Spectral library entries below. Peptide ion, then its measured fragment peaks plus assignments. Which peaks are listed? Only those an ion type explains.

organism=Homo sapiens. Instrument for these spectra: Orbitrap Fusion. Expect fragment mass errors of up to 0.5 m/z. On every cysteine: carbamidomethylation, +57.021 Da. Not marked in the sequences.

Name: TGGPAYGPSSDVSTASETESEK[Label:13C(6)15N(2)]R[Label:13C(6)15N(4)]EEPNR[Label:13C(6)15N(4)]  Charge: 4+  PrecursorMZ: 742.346
939.5 -- 100 y16(2+)
809.9 -- 82 y13(2+)
845.5 -- 56 y14(2+)
896.0 -- 47 y15(2+)
989.0 -- 25 y17(2+)
1090.2 -- 19 y19(2+)
788.5 -- 19 b9
396.2 -- 18 y3
1133.6 -- 18 y20(2+)
547.3 -- 14 b6
185.1 -- 12 y1
529.2 -- 11 b6-H2O
651.4 -- 10 y10(2+)
478.7 -- 10 y7(2+)
836.5 -- 10 y14-H2O(2+)
384.2 -- 10 b5
519.3 -- 9 a6
1210.6 -- 9 y22(2+)
366.1 -- 9 b5-H2O
604.3 -- 7 b7
525.2 -- 7 y4
159.0 -- 6 b2
ID confidence: 0.99

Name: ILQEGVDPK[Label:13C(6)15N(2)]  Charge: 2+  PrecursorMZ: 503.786
252.1 -- 100 y2
199.1 -- 39 a2
234.1 -- 15 y2-H2O
137.1 -- 13 y1-H2O
652.3 -- 11 y6
227.2 -- 11 b2
780.4 -- 10 y7
155.1 -- 10 y1
523.2 -- 9 y5
763.4 -- 9 y7-NH3
893.4 -- 8 y8
367.2 -- 5 y3
781.3 -- 5 y7 iso1
762.3 -- 5 y7-H2O
764.3 -- 4 y7-NH3 iso1
876.5 -- 3 y8-NH3
894.4 -- 3 y8 iso1
653.2 -- 3 y6 iso1
355.2 -- 3 b3
ID confidence: 0.99